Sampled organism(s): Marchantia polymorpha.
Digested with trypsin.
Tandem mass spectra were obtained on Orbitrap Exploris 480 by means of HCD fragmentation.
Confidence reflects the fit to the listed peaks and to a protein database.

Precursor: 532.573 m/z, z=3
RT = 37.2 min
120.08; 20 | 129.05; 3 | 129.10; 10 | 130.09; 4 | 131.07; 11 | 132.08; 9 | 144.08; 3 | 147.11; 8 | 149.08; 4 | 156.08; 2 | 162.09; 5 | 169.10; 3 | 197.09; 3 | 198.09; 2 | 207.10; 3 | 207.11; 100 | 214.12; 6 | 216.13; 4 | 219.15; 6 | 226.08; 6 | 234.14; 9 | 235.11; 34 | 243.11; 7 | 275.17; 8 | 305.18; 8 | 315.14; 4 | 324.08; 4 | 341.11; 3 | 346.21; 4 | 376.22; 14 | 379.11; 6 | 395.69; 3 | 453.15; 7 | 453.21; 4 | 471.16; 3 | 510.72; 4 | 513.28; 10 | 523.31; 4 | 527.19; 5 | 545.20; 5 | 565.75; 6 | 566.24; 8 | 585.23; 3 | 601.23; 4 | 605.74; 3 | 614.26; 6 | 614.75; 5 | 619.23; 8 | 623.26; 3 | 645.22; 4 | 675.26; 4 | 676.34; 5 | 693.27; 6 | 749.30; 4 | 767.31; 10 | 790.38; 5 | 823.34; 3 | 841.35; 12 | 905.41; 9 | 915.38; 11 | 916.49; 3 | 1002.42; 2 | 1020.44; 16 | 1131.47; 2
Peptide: SFVNQDN(deam)NYHAASK
Estimated confidence: 0.98
Runners-up: n/a
PTMs: deamidation on N7
Molecular formula: C68H98N20O25
Monoisotopic mass: 1594.7012 Da
From protein: Aminotransferase class V domain-containing protein (AXG93_2396s1050, A0A176VD07)
Location: 414-427
Organism: Marchantia polymorpha
Stretches of unproven order: S1-F2, V3-Q5
What each peak is: 147.11: y1, 234.14: y2, 305.18: y3, 376.22: y4, 513.28: y5, 676.34: y6, 790.38: y7, 395.69: y7++, 905.41: y8, 453.21: y8++, 1020.44: y9, 510.72: y9++, 235.11: b2, 129.10: y1-H2O, 130.09: y1-NH3, 216.13: y2-H2O, 1002.42: y9-H2O, 1131.47: y10-NH3, 565.75: y10-H2O++, 566.24: y10-NH3++, 623.26: y11-NH3++, 207.11: a2, 214.12: int VN, 243.11: int NQ, 120.08: Imm-F